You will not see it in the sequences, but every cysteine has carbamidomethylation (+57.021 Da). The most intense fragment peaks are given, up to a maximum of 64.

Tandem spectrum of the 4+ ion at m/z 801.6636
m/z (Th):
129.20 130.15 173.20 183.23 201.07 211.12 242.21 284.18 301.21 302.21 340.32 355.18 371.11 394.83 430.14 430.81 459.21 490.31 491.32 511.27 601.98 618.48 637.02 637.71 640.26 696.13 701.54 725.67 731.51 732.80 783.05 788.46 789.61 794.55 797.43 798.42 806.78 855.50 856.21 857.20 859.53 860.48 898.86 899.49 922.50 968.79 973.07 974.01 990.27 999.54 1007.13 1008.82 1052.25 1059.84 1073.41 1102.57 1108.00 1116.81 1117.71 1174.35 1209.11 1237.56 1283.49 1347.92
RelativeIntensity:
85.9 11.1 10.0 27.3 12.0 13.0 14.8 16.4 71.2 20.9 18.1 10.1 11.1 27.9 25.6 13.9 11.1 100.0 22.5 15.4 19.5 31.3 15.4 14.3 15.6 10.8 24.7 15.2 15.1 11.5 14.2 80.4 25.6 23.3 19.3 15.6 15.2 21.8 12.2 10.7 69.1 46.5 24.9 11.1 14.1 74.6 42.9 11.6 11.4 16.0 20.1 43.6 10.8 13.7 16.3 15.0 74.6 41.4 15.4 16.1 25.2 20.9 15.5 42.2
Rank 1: KGDPIEFAEDEGIRANTTAESLAGLKPAFR
Conf.: very strong
PTMs: none
Chemical formula: C140H223N39O47
Error: -0.2 ppm
Matched intensity: 52%
Backbone bonds with an ion: 14 of 29
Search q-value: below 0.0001
Source protein: Probable acetyl-CoA acetyltransferase (MSMEG_4920, A0R1Y7)
Protein's organism: Mycolicibacterium smegmatis
Order not shown by the fragments: K1-G2, P4-I5, F7-D10, E11-I13, R14-T17, E20-S21, A23-G24, P27-R30
Interpreted peaks:
| m/z | ion |
|---|---|
| 490.31 | y4 |
| 788.46 | y7 or y15^2+ |
| 968.79 | y27^3+ |
| 301.21 | b3 |
| 859.53 | y8 |
| 860.48 | y8 M+1 |
| 1008.82 | b19^2+ |
| 973.07 | b18^2+ |
| 1116.81 | b21^2+ |
| 618.48 | y5 |
| 701.54 | b13^2+ or y20^3+ |
| 491.32 | y4 M+1 |
| 855.50 | y24^3+ |
| 1237.56 | b24^2+ |
| 1007.13 | y28^3+ |
| 601.98 | y17^3+ |
| 797.43 | precursor-18^4+ |
| 284.18 | b3-17 |
| 999.54 | b19-18^2+ |
| 640.26 | b6 |
| 511.27 | b5 |
| 731.51 | y6 |
| 1102.57 | b10 |
| 922.50 | b17^2+ |

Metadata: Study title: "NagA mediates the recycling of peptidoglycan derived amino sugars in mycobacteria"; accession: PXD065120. Species of origin: Mycolicibacterium smegmatis. Sample conditions: material: whole cells; medium: Middlebrook 7H9; time: mid-exponential phase (OD600 0.8); genotype: wild type. The peptides result from digestion with trypsin. Instrument used: Orbitrap Fusion. MS2 resolution: low (0.5 m/z tolerance).